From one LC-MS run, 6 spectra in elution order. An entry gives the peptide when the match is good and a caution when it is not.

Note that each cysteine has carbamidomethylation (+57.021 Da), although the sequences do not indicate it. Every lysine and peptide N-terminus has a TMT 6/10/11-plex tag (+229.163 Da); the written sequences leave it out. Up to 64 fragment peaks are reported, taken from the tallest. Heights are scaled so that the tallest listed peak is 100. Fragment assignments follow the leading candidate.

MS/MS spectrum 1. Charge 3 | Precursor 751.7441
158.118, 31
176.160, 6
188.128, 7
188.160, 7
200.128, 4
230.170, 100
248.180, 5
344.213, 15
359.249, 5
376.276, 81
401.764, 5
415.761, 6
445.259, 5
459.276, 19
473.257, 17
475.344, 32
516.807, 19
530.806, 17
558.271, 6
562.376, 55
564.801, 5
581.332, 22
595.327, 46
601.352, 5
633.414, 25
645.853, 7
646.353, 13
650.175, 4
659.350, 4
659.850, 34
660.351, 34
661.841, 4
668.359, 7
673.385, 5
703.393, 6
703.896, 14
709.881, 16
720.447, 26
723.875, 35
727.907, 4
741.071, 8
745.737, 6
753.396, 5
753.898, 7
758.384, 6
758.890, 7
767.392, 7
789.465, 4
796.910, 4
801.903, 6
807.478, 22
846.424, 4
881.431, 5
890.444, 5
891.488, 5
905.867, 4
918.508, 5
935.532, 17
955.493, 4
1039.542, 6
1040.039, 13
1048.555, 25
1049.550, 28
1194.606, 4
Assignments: y1 +K (376.276); y2 +V (475.344); y3 +S (562.376); y4 +A (633.414); y5 +S (720.447); y6 +S (807.478); y7 +Q (935.532); b1 +N (344.213); b2 +E (473.257); b3++ +K (415.761); b4++ +S (459.276); b5++ +E[+14.0157] (530.806); b6++ +E (595.327); b7++ +E (659.850); b8++ +Q (723.875); b9++ +S (767.392); b11++ +SA (846.424); y1-NH3 (359.249); y6-H2O (789.465); y7-NH3 (918.508); b9-H2O++ (758.384); b10-H2O++ (801.903); b12-NH3++ (881.431); a2 (445.259); parent-H2O+++ (745.737); tag ion (230.170); b7++ 13C (660.351); b9-H2O++ 13C (758.890)
Hits:
- NEKSE[+14.0157]EEQSSASVK: highly likely
Intensity explained: 66%; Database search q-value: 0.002; Protein match: Heterogeneous nuclear ribonucleoproteins C1/C2 (Hnrnpc, Q9Z204); Species: Mus musculus; Observed mass: 2252.210 Da; Order not fixed by the main ion series: none

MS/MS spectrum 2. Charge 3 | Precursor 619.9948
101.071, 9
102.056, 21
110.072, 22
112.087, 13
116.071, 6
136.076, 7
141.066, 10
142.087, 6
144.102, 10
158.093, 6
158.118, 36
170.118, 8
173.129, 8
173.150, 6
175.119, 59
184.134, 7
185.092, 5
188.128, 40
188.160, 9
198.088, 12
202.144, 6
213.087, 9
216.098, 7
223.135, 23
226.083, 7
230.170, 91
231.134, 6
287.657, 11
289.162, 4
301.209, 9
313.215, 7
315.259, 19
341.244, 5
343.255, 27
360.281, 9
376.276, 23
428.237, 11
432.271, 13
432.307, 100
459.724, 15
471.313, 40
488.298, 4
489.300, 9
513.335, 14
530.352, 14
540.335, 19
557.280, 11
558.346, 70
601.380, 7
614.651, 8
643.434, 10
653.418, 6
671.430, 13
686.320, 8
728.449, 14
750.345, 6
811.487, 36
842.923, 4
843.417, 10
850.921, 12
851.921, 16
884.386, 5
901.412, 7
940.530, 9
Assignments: y1 +R (175.119); y3++ +NR (223.135); y4++ +E (287.657); y7++ +NTE (459.724); b1 +L (343.255); b2 +Q (471.313); b3 +S (558.346); b4 +I (671.430); b5 +G (728.449); b7 +TE[-18.0106] (940.530); y1-NH3 (158.093); y3-NH3 (428.237); y4-NH3 (557.280); y5-NH3 (686.320); y7-NH3 (901.412); b3-H2O (540.335); b4-H2O (653.418); b6-H2O (811.487); a1 (315.259); a3 (530.352); a4 (643.434); immonium Q (101.071); immonium E (102.056); immonium R-NH3 (112.087); tag ion (230.170)
Hits:
- LQSIGTE[-18.0106]NTEENRR: about even
- LQSIGT[-18.0106]ENTEENRR: less likely
Localization is not certain.
Observed mass: 1856.963 Da

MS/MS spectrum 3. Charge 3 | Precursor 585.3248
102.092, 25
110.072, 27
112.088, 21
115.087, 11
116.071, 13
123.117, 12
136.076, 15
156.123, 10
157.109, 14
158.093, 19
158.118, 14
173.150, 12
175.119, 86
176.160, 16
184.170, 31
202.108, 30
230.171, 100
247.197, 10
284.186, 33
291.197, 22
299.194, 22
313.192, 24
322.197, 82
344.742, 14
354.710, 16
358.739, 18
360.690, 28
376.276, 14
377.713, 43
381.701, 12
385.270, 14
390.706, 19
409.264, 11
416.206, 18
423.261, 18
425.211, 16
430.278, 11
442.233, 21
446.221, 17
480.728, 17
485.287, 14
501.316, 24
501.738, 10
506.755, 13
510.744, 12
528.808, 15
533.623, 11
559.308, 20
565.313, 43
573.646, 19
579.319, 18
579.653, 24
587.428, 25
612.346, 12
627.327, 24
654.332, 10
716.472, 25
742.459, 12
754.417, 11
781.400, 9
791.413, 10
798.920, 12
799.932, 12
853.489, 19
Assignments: y1 +R (175.119); y4 +ALA (430.278); y5 +A (501.316); y7 +LQ (742.459); b1 +K (587.428); b2 +E (716.472); b2++ (358.739); b3++ +E (423.261); b4++ +E[+37.9469] (506.755); b6++ +LQ (627.327); y1-H2O (157.109); y1-NH3 (158.093); y6-NH3 (612.346); y8-H2O++ (446.221); y9-H2O++ (510.744); b7-NH3++ (654.332); parent-H2O+++ (579.319); parent-NH3+++ (579.653); immonium R-NH3 (112.088); tag ion (230.171)
Hits:
- KEEELQAALAR and a calcium ion in place of two protons (+37.947 Da), position not fixed by the fragments: highly likely
Observed mass: 1752.953 Da

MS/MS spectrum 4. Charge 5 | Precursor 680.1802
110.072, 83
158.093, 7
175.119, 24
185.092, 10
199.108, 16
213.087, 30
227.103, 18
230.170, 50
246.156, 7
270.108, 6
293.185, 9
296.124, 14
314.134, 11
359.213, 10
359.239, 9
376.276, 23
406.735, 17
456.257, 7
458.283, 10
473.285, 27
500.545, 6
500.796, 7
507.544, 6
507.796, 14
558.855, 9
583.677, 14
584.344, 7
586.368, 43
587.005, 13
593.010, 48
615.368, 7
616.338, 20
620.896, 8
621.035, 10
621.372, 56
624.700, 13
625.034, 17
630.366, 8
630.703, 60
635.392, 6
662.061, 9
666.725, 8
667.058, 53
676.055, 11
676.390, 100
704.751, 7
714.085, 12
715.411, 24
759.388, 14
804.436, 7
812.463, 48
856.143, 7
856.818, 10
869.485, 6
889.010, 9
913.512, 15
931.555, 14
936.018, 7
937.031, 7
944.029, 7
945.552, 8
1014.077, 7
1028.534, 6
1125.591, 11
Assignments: y1 +R (175.119); y2 +A (246.156); y3 +L (359.239); y4 +N (473.285); y5 +I (586.368); y6 +E (715.411); y7 +P (812.463); y7++ (406.735); y8 +T (913.512); y9 +D (1028.534); y10 +P (1125.591); b1 +E (359.213); b2 +V (458.283); b4 +WD (759.388); b6++ +KD (616.338); b9++ +KTS (889.010); b9+++ (593.010); b10++ +I (945.552); b10+++ (630.703); b11++ +H (1014.077); b11+++ (676.390); b12+++ +I (714.085); y1-NH3 (158.093); y4-NH3 (456.257); b10-NH3++ (937.031); int PD-CO (185.092); int TP (199.108); int PD (213.087); int PE (227.103); int PDT-H2O (296.124); int PDT (314.134); immonium H (110.072); tag ion (230.170)
Hits:
- EVWDKDKTSIHIMPDTPEINLAR via the M+1 peak: almost certain
Intensity explained: 67%; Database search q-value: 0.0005; Protein match: Nebulin (Neb, A0A571BF58); Species: Mus musculus; Observed mass: 3395.865 Da (M+1 peak); Order not fixed by the main ion series: W3-D4, K5-D6, K7-S9

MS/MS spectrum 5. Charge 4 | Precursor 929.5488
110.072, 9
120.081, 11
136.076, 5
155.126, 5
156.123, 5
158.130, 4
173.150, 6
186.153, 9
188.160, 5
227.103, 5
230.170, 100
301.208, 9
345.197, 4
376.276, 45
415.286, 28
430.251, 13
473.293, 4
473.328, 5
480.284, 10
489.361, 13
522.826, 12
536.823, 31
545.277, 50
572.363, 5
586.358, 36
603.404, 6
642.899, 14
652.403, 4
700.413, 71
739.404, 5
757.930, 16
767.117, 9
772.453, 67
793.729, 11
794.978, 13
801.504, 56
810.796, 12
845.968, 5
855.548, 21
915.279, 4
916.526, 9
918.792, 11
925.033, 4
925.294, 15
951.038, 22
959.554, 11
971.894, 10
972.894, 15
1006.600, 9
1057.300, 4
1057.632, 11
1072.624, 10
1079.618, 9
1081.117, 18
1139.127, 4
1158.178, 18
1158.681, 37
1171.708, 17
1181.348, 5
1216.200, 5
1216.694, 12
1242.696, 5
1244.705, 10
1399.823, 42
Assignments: y1 +K (376.276); y2 +I (489.361); y3 +N (603.404); y5 +PT (801.504); y6 +D (916.526); y12++ (845.968); y14++ +PI (951.038); y16++ +GK (1158.178); y16+++ (772.453); b1 +A (301.208); b2 +E (430.251); b3 +N[+0.9840] (545.277); b5 +GK (959.554); b5++ (480.284); b6++ +L (536.823); b7 +V (1171.708); b7++ (586.358); b8++ +I (642.899); int GK (415.286); immonium F (120.081); tag ion (230.170); y16++ 13C (1158.681)
Hits:
- AEN[+0.9840]GKLVINGKPITIFQERDPTNIK via the M+2 peak: highly likely
Intensity explained: 58%; Observed mass: 3714.166 Da (M+2 peak); Order not fixed by the main ion series: G4-K5, G10-K11, P12-I13, T14-R19, P21-T22

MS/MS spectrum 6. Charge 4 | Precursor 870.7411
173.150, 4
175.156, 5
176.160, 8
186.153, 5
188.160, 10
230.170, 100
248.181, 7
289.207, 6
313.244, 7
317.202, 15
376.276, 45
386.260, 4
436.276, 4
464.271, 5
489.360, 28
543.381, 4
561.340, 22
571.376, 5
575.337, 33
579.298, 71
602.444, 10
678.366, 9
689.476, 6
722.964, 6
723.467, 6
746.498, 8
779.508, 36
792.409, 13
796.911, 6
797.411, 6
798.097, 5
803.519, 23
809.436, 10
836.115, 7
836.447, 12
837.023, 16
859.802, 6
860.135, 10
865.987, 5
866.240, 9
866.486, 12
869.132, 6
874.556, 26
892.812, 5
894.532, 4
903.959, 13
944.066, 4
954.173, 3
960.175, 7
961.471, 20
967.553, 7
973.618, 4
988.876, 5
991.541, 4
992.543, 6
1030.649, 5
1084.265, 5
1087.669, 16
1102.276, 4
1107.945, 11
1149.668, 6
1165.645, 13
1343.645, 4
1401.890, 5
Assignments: y1 +K (376.276); y2 +L (489.360); y3 +I (602.444); y4 +S (689.476); y5 +G (746.498); y6 +G (803.519); y7 +A (874.556); y8 +V (973.618); y9 +G (1030.649); y10 +G (1087.669); y11++ +K (722.964); y12++ +L (779.508); y13++ +D (837.023); y14++ +D (894.532); y15++ +V (944.066); y19++ (1165.645); y22+++ +VNK (967.553); b1 +S (317.202); b2 +F (464.271); b3 +D (579.298); b4 +V (678.366); b5 +N (792.409); b6 +K (1149.668); b6++ (575.337); b10++ (796.911); b12++ +VD (903.959); b13++ +D (961.471); b15+++ +LK (798.097); b17+++ +GG (836.115); b18+++ +V (869.132); b19+++ +A (892.812); a1 (289.207); a2 (436.276); parent-H2O++++ (865.987); parent-NH3++++ (866.240); int VNK (571.376); tag ion (230.170); y11++ 13C (723.467); b10++ 13C (797.411); b17+++ 13C (836.447); parent-NH3++++ 13C (866.486)
Hits:
- SFDVNKPGCEVDDLKGGVAGGSILK via the M+1 peak: highly likely
Intensity explained: 80%; Observed mass: 3478.935 Da (M+1 peak); Order not fixed by the main ion series: P7-E10

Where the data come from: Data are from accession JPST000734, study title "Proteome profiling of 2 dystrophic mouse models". The sample analysed here came from Mus musculus. The sample: strain: C57BL/6 background; material: tibialis anterior muscle; health: mixed: healthy and Duchenne muscular dystrophy models; time: 16 weeks of age; multiplexed genotypes: wild type, mdx, mdx52 (3 mice each); fraction: IEF fraction 66. The proteins underwent trypsin digestion. Instrument: Q Exactive, HCD.